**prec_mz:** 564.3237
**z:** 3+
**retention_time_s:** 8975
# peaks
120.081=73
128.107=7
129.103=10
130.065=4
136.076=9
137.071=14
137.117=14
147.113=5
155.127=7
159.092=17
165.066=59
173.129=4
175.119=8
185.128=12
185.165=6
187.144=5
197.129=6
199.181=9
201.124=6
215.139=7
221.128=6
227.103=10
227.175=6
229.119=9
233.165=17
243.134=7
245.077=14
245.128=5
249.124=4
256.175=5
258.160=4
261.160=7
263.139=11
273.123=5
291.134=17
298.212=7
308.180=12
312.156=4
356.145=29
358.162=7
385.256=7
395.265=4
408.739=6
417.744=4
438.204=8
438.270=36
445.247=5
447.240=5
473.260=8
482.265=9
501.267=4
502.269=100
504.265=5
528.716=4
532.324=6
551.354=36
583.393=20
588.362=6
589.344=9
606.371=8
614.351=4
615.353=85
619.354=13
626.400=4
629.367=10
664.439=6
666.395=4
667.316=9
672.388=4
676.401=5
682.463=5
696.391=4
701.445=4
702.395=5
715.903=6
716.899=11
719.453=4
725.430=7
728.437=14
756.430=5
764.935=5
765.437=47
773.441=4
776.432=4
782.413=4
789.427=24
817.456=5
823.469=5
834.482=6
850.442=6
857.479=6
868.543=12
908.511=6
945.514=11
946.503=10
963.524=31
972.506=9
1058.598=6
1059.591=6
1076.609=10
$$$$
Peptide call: QK(+8.01)LEVIDEILGM(+15.99)LR(+10.01) (confident, 99%)
Modified residues: a heavy SILAC label on K2, oxidation on M12 and a heavy SILAC label on R14 | Theoretical neutral mass: 1689.9454 Da | Share of listed intensity explained: 41% | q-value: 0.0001
Peak assignments:
185.128	y(1)
298.212	y(2)
308.180	y(5)²⁺
358.162	internal IDE
408.739	b(7)-H2O²⁺
417.744	b(7)²⁺
438.270	y(4)-CH4SO
445.247	y(3)
473.260	b(8)-H2O²⁺
482.265	b(8)²⁺
502.269	y(4)
551.354	y(5)-CH4SO
588.362	b(5)-H2O
589.344	b(5)-NH3
606.371	b(5)
615.353	y(5)
664.439	y(6)-CH4SO
701.445	b(6)-H2O
719.453	b(6)
728.437	y(6)
773.441	y(13)-NH3²⁺
817.456	b(7)-NH3
834.482	b(7)
857.479	y(7)
908.511	y(8)-CH4SO
945.514	b(8)-H2O
946.503	b(8)-NH3
963.524	b(8)
972.506	y(8)
1058.598	b(9)-H2O
1059.591	b(9)-NH3
1076.609	b(9)

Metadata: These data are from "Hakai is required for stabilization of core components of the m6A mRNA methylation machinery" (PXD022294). Sample species: Drosophila melanogaster. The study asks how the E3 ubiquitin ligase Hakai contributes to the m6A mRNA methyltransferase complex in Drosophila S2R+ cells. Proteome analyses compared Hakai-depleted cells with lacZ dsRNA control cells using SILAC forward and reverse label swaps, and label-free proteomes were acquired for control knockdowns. Recorded for this sample: strain: S2R+; material: cells; silac mix: Hakai knockdown (heavy) vs lacZ control knockdown (light), forward. Peptides were produced with trypsin as the protease. Spectra from Q Exactive Plus, fragmentation method HCD.